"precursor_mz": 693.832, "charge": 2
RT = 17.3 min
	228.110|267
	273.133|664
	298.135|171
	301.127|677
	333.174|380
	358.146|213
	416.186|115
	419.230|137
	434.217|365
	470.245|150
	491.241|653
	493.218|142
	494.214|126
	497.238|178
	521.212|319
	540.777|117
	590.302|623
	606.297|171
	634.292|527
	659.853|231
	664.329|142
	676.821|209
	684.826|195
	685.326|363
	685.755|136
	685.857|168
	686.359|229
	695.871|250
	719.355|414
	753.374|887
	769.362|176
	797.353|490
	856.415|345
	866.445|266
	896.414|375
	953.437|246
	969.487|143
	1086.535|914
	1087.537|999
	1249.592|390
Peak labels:
  333.174 y3
  434.217 y4
  491.241 y5
  590.302 y6
  753.374 y7
  866.445 y8
  1086.535 y10
  1249.592 y11
  301.127 b2
  358.146 b3
  521.212 b4
  634.292 b5
  797.353 b6
  896.414 b7
  953.437 b8
  273.133 a2
  493.218 a4
  606.297 a5
  769.362 a6
  684.826 precursor-H2O²⁺
  685.326 precursor-NH3²⁺
  1087.537 y10 13C
Top candidate: HYGYIYVGTGEK
Probability correct: 99%
Modified residues: none | Formula: C65H91N15O19 | Calculated mass: 1385.6616 Da | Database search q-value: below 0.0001 | Observed mass: 1385.649 Da | Order taken from the database: G10-K12

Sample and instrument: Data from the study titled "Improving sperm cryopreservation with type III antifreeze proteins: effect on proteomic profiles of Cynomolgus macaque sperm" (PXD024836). Sample conditions: organism: Macaca fascicularis; material: sperm. Peptides were produced with trypsin as the protease. The instrument in this experiment was timsTOF Pro.